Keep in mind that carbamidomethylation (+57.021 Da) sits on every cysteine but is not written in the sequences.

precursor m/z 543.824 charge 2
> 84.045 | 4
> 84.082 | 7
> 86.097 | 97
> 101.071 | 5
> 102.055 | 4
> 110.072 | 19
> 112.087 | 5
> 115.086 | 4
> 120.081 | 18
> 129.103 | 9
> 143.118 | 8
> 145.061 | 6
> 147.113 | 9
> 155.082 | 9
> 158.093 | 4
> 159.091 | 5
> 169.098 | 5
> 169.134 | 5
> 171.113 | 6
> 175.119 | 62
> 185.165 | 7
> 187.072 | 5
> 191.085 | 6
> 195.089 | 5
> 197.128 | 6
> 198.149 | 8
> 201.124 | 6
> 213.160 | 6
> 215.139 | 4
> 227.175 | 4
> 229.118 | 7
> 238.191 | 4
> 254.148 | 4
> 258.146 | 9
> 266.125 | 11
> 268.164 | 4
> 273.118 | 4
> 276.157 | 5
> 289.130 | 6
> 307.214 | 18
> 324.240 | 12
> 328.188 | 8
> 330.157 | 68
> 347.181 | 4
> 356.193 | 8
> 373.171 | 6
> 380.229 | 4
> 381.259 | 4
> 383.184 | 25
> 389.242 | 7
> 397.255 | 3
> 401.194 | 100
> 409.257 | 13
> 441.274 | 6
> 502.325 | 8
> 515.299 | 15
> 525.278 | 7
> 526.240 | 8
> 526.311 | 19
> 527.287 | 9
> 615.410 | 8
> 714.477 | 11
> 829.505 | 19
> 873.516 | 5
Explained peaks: 147.113 (y(1)+) | 276.157 (y(2)+) | 389.242 (y(3)+) | 502.325 (y(4)+) | 615.410 (y(5)+) | 714.477 (y(6)+) | 829.505 (y(7)+) | 145.061 (b(2)+) | 258.146 (b(3)+) | 373.171 (b(4)+) | 129.103 (y(1)-H2O+) | 328.188 (int LDV) | 441.274 (int LDVL) | 84.045 (imm E-H2O) | 84.082 (imm K-NH3) | 86.097 (imm L/I) | 102.055 (imm E)
Proposed sequence: SGLDVLLLEK
P(correct): 99%
Could also be: n/a
Modified residues: none
Molecular formula: C49H87N11O16
Calculated mass: 1085.6332 Da
Intensity explained: 28%
Observed mass: 1085.633 Da
Order not shown by the fragments: S1-G2

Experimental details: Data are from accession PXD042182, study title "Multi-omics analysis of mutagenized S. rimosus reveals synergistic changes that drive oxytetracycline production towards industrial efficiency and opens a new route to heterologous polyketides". The sample was obtained from Streptomyces rimosus subsp. rimosus. The protein sample was treated with trypsin for digestion. The mass spectrometer used for acquisition was Q Exactive HF. Processing: isotope clusters collapsed and converted to charge 1; other peaks left as measured.